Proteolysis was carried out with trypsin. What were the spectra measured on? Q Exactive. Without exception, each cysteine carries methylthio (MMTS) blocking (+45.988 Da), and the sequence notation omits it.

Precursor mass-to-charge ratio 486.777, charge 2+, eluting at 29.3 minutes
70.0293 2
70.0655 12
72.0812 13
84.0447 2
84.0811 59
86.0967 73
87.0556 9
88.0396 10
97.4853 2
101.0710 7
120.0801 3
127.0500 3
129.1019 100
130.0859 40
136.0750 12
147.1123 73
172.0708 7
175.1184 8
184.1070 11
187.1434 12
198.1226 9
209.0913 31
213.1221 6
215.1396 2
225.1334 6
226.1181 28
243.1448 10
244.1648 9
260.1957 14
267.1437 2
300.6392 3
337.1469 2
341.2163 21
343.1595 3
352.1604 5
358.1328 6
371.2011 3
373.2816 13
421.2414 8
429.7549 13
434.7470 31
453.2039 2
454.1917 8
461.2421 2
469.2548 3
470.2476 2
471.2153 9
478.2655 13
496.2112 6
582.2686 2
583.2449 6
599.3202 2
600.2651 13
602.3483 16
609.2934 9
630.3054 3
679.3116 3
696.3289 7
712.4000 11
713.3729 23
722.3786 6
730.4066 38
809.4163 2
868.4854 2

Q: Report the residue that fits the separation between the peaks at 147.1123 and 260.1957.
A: gap=113.0834; residue=leucine or isoleucine (L/I); residue mass=113.0841

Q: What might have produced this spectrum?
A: NKQNDLIK
Probability correct: 0.99

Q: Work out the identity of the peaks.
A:
147.1123: y1
260.1957: y2
373.2816: y3
602.3483: y5
730.4066: y6
429.7549: y7²⁺
243.1448: b2
371.2011: b3
600.2651: b5
300.6392: b5²⁺
129.1019: y1-H2O
130.0859: y1-NH3
712.4000: y6-H2O
713.3729: y6-NH3
421.2414: y7-NH3²⁺
225.1334: b2-H2O
226.1181: b2-NH3
583.2449: b5-NH3
696.3289: b6-NH3
809.4163: b7-NH3
87.0556: a1
478.2655: p-NH3²⁺
343.1595: internal NDL
358.1328: internal QND
471.2153: internal QNDL
84.0447: imm Q-NH3
84.0811: imm K-NH3
86.0967: imm L/I
88.0396: imm D
101.0710: imm Q